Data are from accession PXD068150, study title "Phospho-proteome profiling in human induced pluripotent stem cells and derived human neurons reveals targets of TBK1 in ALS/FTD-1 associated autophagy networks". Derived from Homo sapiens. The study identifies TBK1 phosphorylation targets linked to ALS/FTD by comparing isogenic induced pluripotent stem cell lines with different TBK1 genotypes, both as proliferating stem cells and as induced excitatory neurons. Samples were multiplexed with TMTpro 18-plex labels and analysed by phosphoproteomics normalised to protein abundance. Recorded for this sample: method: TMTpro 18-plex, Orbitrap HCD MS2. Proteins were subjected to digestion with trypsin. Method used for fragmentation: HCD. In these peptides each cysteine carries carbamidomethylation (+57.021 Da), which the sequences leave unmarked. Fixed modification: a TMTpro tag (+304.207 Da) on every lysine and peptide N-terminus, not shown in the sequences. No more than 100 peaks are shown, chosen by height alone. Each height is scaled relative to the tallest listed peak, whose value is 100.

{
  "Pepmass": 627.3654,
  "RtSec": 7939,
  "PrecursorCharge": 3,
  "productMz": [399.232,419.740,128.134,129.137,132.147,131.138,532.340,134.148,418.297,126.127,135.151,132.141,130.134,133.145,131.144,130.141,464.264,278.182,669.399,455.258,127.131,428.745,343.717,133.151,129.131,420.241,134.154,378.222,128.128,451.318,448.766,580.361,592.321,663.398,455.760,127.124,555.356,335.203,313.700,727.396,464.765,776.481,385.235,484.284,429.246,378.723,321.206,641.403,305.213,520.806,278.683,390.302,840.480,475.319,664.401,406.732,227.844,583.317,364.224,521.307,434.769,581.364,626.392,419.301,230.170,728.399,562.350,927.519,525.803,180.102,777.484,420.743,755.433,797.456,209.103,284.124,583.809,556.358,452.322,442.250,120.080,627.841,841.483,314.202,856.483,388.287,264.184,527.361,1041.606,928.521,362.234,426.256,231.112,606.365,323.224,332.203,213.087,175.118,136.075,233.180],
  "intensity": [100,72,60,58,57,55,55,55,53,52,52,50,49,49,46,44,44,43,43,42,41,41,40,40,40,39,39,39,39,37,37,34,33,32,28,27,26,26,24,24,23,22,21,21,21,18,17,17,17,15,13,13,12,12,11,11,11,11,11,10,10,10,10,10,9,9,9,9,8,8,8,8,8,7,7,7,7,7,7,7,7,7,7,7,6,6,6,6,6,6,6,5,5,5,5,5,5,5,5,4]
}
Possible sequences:
1. IHAETALLM[Oxidation]EK - high, 99%
Molecular formula: C71[13C]14H144N16[15N]4O24S
Share of listed intensity explained: 74%
Cleavages seen: 10 of 10
From protein: Ubiquitin carboxyl-terminal hydrolase 8 (USP8, P40818)
Location: 465-475
Taxon: Homo sapiens
Residues whose order the peaks leave open: none
Fragment annotation: {"126.127": "reporter", "127.124": "reporter", "127.131": "reporter", "128.128": "reporter", "128.134": "reporter", "129.131": "reporter", "129.137": "reporter", "130.134": "reporter", "130.141": "reporter", "131.138": "reporter", "131.144": "reporter", "132.141": "reporter", "132.147": "reporter", "133.145": "reporter", "133.151": "reporter", "134.148": "reporter", "134.154": "reporter", "135.151": "reporter", "209.103": "int HA", "278.182": "b2^2+", "278.683": "b2^2+ M+1", "305.213": "whole tag", "313.700": "b3^2+", "314.202": "b3^2+ M+1", "378.222": "b4^2+", "378.723": "b4^2+ M+1", "390.302": "a1", "418.297": "b1", "419.301": "b1 M+1", "419.740": "b5-H2O^2+", "420.241": "b5-H2O^2+ M+1", "420.743": "b5-H2O^2+ M+2", "428.745": "b5^2+", "429.246": "b5^2+ M+1", "451.318": "y1", "452.322": "y1 M+1", "455.258": "b6-H2O^2+", "455.760": "b6-H2O^2+ M+1", "464.264": "b6^2+", "464.765": "b6^2+ M+1", "520.806": "b7^2+", "521.307": "b7^2+ M+1", "527.361": "a2", "555.356": "b2", "556.358": "b2 M+1", "562.350": "y2-H2O", "580.361": "y2", "581.364": "y2 M+1", "663.398": "y3-CH4SO", "664.401": "y3-CH4SO M+1", "727.396": "y3", "728.399": "y3 M+1", "755.433": "b4", "776.481": "y4-CH4SO", "777.484": "y4-CH4SO M+1", "840.480": "y4", "841.483": "y4 M+1", "856.483": "b5", "927.519": "b6", "928.521": "b6 M+1"}